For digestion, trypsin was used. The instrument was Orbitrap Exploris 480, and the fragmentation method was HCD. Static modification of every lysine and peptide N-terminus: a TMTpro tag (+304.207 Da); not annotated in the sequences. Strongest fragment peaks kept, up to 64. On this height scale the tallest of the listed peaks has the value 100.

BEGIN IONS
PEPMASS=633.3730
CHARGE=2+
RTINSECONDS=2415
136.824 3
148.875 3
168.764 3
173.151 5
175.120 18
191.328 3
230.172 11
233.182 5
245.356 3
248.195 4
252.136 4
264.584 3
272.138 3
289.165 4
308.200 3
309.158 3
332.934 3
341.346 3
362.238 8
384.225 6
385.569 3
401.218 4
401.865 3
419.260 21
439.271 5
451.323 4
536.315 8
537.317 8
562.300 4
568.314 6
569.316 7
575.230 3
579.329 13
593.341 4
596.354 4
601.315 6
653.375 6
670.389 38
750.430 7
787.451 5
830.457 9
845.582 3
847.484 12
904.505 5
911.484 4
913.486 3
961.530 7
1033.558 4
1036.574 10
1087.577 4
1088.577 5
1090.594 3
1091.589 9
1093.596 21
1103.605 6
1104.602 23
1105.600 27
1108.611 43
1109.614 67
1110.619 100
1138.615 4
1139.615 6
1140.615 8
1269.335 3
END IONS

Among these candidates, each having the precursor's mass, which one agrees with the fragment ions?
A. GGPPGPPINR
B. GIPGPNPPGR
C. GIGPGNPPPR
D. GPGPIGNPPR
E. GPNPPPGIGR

Candidate A, GGPPGPPINR. Counting the matched b and y ions gives 10 for A, 3 for B, 3 for C, 5 for D and 5 for E.

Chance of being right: 99%
Assigned peaks: 670.389 = b5, 419.260 = b2, 175.120 = y1, 579.329 = y5-NH3, 847.484 = y8, 830.457 = y8-NH3, 362.238 = b1, 750.430 = y7, 653.375 = y6, 904.505 = y9, 596.354 = y5, 252.136 = internal GPP, 289.165 = y2, 309.158 = internal GPPG, 272.138 = y2-NH3, 308.200 = internal PPI